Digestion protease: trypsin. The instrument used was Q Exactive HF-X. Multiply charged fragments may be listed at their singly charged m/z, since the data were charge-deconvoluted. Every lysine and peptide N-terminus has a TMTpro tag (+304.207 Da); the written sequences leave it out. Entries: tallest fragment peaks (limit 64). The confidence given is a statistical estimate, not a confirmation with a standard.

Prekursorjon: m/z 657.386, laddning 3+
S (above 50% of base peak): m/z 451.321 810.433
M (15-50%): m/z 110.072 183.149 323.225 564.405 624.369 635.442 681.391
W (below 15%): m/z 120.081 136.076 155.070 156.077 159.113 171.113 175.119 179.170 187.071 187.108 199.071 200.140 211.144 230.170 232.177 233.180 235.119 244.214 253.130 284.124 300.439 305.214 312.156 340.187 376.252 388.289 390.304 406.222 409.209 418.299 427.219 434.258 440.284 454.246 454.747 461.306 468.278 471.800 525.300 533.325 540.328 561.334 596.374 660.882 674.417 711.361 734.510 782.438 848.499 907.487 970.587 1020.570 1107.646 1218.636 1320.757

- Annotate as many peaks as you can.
  y1 +K 451.321, y2 +I 564.405, y3 +A 635.442, y4 +V 734.510, b1 +Y 468.278, b2 +G 525.300, b3 +V 624.369, b4 +G 681.391, b5 +E 810.433, b6 +P 907.487, b7 +L 1020.570, b9-H2O 1218.636, a1 440.284, a3 596.374, a5 782.438, int SV-CO 159.113, int VA 171.113, int PL-CO 183.149, int GE 187.071, int SV 187.108, int PL 211.144, int GEP 284.124, int EPL 340.187, int PLES 427.219, imm(Y) 136.076, cleaved tag 305.214

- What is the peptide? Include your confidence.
  YGVGEPLESVAIK, 99%

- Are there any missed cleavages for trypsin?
  None were missed.

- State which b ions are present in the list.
  b1, b2, b3, b4, b5, b6 and b7.

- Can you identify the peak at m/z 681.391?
  The ion b4 accounts for m/z 681.391: the first 4 residues (YGVG), charge 1+.

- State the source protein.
  Titin (TTN, Q8WZ42), residues 26890 to 26902.